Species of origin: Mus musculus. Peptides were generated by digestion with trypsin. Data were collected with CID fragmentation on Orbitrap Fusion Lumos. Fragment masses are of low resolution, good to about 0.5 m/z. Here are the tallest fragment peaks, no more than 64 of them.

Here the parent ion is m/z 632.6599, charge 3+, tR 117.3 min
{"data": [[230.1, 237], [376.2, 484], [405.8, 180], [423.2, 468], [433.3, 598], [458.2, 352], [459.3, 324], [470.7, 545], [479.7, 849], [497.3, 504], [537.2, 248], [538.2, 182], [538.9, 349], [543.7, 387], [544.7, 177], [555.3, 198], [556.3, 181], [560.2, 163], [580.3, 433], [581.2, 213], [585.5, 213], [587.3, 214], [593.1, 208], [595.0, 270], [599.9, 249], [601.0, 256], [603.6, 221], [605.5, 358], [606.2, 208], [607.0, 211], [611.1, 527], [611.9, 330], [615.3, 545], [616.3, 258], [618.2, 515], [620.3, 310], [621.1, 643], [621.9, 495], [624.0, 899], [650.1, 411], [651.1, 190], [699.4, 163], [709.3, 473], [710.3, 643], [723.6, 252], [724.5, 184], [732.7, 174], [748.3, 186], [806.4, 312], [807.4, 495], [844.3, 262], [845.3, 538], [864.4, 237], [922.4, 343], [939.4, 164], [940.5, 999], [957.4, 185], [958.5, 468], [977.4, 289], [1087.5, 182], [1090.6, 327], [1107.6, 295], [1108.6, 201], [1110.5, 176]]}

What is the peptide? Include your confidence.
1. (tmt)-DLEEQIETEM(ox)GK(tmt) (confidence 0.99)

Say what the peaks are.
y1 = 376.2, y5^2 = 405.8, y2 = 433.3, b2 = 458.2, b6^2 = 479.7, b7^2 = 543.7, y3 = 580.3, y3 13C = 581.2, b8-H2O^2 = 585.5, b3 = 587.3, y4 = 709.3, b5 = 844.3, y6 = 939.4, b6 = 957.4